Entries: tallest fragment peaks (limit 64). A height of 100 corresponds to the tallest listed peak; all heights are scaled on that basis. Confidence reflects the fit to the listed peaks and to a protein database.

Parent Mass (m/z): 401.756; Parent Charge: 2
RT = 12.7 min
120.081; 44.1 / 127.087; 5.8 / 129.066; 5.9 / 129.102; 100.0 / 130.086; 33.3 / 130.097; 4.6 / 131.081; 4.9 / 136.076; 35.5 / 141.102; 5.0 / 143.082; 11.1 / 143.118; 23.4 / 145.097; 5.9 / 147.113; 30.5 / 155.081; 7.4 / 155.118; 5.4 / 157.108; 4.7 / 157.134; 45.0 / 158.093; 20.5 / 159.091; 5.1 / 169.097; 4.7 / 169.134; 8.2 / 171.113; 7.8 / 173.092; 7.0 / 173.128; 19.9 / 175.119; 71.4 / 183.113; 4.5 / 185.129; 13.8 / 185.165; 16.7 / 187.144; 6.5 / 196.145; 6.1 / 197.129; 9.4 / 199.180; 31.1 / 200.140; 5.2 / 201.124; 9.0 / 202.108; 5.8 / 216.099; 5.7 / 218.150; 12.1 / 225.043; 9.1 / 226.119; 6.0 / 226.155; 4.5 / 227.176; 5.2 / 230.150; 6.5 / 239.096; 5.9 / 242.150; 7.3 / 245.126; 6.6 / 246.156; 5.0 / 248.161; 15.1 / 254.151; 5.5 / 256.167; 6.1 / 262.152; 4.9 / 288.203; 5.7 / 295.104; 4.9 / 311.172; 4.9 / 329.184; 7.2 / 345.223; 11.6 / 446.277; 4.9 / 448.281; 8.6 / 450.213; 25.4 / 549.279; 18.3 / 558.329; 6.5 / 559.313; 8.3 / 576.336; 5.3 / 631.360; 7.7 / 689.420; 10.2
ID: ILQSLTK
ID confidence: 0.95
Modified residues: none
Explained intensity: 30%
Cleavages seen: 5 of 6
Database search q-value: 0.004
Neutral mass: 801.497 Da
Peak annotations: 147.113: y1 +K | 248.161: y2 +T | 448.281: y4 +SL | 576.336: y5 +Q | 689.420: y6 +L | 227.176: b2 +IL | 129.102: y1-18 | 130.086: y1-17 | 230.150: y2-18 | 558.329: y5-18 | 559.313: y5-17 | 199.180: a2

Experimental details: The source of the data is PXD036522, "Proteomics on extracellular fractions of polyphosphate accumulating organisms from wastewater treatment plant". Sample conditions: organism: polyphosphate accumulating organism enrichment (Ca. Accumulibacter, Dechloromonas); material: extracellular polymeric substances of enrichment biomass; treatment: 13C-acetate labelling; medium: mineral medium with acetate and yeast extract; setting: anaerobic-aerobic sequencing batch reactor, end of aerobic phase; extract: alkaline EPS extraction (0.1 M NaOH, 80 °C). Digestion enzyme: trypsin. Tandem mass spectra were obtained on Q Exactive by means of HCD fragmentation.